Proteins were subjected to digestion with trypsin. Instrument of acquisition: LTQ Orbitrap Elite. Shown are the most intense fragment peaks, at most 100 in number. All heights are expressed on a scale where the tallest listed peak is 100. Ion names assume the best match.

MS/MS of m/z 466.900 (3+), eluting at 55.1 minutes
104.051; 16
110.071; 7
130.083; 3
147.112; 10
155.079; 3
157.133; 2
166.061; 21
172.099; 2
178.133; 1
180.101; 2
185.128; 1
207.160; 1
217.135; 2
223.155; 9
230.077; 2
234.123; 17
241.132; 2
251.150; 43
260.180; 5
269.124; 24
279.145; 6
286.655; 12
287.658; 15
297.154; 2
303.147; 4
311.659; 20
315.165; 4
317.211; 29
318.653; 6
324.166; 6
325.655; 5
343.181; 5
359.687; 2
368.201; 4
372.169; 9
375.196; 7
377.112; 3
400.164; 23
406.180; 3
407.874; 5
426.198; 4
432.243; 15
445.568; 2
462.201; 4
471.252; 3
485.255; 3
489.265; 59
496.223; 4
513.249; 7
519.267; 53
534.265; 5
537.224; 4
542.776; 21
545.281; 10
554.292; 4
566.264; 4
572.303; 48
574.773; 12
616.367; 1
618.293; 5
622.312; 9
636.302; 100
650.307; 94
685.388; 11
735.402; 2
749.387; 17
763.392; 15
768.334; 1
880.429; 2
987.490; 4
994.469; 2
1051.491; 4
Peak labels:
- y1, 147.112
- y4, 432.243
- y5, 489.265
- y6, 636.302
- y6(2+), 318.653
- y7, 749.387
- y7(2+), 375.196
- y8, 880.429
- y9, 994.469
- y10, 1051.491
- y11(2+), 574.773
- b2, 251.150
- b5, 519.267
- b6, 650.307
- b6(2+), 325.655
- b7, 763.392
- y6-64, 572.303
- y6-64(2+), 286.655
- y7-64, 685.388
- y10-64, 987.490
- y11-64(2+), 542.776
- y11-17(2+), 566.264
- a2, 223.155
- a6, 622.312
- parent-64(3+), 445.568
- int. PG, 155.079
- int. GN[+0.9840]G, 230.077
- int. PGN, 269.124
- int. M[+15.9949]GN[+0.9840]G, 377.112
- int. PGNM, 400.164
- int. HPGN, 406.180
- int. PGNML, 513.249
- M immonium, 104.051
- H immonium, 110.071
Proposed peptides:
1) IHPGNMLM[+15.9949]GN[+0.9840]GLK 0.99
Formula: C59H99N17O18S2 | Theoretical neutral mass: 1397.6795 Da | Intensity explained: 75% | Bonds covered: 9 of 12 | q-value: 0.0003 | Order taken from the database: I1-H2, N10-L12